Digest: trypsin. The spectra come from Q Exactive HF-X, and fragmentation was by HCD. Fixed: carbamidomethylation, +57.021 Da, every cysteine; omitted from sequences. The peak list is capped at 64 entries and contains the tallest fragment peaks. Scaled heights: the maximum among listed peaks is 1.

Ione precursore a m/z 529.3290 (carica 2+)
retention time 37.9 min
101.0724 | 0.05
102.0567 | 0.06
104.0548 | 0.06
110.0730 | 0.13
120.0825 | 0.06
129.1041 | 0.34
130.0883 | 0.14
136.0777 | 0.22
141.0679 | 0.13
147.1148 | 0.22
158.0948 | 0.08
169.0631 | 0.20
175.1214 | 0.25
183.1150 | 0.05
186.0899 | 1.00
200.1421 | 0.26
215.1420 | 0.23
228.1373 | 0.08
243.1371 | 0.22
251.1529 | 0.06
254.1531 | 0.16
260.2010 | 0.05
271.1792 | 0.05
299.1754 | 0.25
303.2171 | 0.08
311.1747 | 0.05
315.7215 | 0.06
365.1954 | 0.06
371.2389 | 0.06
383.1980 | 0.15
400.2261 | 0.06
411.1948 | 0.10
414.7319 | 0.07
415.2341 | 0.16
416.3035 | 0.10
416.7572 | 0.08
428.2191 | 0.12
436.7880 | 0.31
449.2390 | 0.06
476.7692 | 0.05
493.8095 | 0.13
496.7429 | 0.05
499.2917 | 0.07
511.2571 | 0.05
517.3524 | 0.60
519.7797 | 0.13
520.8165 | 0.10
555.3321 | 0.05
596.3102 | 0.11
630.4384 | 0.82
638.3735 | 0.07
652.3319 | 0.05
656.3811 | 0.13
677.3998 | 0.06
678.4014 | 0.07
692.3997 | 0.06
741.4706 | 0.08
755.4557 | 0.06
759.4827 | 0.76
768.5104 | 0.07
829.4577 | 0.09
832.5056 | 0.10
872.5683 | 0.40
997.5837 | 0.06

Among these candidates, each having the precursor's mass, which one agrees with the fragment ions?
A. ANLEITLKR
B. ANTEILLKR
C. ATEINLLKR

It is A, ANLEITLKR. The number of matched b and y ions is 13 for A, 7 for B and 4 for C.

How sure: 99%
Peak identities: 175.1214 is y1, 303.2171 is y2, 416.3035 is y3, 517.3524 is y4, 630.4384 is y5, 315.7215 is y5²⁺, 759.4827 is y6, 872.5683 is y7, 436.7880 is y7²⁺, 493.8095 is y8²⁺, 186.0899 is b2, 299.1754 is b3, 428.2191 is b4, 741.4706 is y6-H2O, 371.2389 is y6-H2O²⁺, 169.0631 is b2-NH3, 411.1948 is b4-NH3, 158.0948 is a2, 271.1792 is a3, 400.2261 is a4, 520.8165 is p-NH3²⁺, 200.1421 is internal NL-CO, 215.1420 is internal IT, 228.1373 is internal NL, 243.1371 is internal LE, 102.0567 is E immonium